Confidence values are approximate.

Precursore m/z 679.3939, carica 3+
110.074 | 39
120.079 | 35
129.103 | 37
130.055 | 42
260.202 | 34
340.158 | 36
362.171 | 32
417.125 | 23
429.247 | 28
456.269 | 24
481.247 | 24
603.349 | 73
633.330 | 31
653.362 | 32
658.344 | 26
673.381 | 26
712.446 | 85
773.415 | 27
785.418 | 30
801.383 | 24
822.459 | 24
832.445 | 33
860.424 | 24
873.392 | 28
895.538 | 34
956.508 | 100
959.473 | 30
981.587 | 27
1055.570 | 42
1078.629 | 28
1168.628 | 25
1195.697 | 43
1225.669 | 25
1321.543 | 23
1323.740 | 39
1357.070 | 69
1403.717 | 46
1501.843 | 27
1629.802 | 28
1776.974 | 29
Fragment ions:
y2 +IK	260.20
y6	712.45
y8 +DE	956.51
y9 +V	1055.57
y11++ +HL	653.36
b3 +VFD	362.17
b5 +KL	603.35
b8 +KHL	981.59
b10 +VD	1195.70
b14++	832.45
b15 +L	1776.97
y1-H2O	129.10
p-H2O+++	673.38
int(PQN)	340.16
imm H	110.07
imm F	120.08
Top hit: VFDKLKHLVDEPQNLIK, high
Formula: C94H154N24O26 | Monoisotopic mass: 2035.1466 Da | Matched intensity: 49% | Bond coverage: 9 of 16 | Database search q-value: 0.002 | From protein: Albumin (ALB, P02769) | Order not shown by the fragments: V1-D3, K4-L5, H7-L8, P12-N14, I16-K17

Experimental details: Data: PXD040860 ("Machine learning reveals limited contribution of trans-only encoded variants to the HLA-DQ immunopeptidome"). The sample originates from Homo sapiens. Recorded for this sample: run type: fraction series; strain: IHW09063; material: HLA-homozygous B lymphoblastoid cells; medium: RPMI with 15% fetal bovine serum and sodium pyruvate; extract: HLA-DQ-bound peptides (SPVL3 antibody affinity eluate); fraction: RP-HPLC fraction 22. Measurement was carried out with no protease digestion. What were the spectra measured on? TripleTOF 5600.